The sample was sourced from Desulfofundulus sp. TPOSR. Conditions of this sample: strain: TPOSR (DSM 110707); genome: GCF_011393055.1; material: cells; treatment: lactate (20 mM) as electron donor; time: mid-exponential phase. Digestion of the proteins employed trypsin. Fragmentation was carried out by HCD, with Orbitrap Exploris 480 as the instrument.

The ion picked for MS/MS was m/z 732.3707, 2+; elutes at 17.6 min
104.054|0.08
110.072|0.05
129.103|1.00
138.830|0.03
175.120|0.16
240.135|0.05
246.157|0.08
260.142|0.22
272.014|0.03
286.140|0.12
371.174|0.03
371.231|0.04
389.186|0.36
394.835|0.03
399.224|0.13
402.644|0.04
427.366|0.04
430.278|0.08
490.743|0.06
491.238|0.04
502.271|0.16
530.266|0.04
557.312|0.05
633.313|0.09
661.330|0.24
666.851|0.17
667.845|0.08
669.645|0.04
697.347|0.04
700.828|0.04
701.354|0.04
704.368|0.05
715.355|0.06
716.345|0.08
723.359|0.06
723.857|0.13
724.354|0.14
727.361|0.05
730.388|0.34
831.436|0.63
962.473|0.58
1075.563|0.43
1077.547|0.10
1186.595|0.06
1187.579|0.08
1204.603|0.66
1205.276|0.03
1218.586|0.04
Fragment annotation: y1 at 175.12; y2 at 246.16; y4 at 430.28; y7 at 730.39; y8 at 831.44; y9 at 962.47; y10 at 1075.56; y11 at 1204.60; y12++ at 666.85; b2 at 260.14; b3 at 389.19; b4 at 502.27; b5 at 633.31; b11 at 1218.59; y11-H2O at 1186.60; y11-NH3 at 1187.58; b3-H2O at 371.17; b6-H2O at 716.35; parent-H2O++ at 723.36; parent-NH3++ at 723.86; internal KEL at 371.23; imm M at 104.05; parent-NH3++ iso1 at 724.35
Putative peptide: MKELMTGNEAIAR
Match confidence: 99%
Modified residues: none; Chemical formula: C60H106N18O20S2; Theoretical neutral mass: 1462.7272 Da; Precursor error: -0.3 ppm; Intensity explained: 65%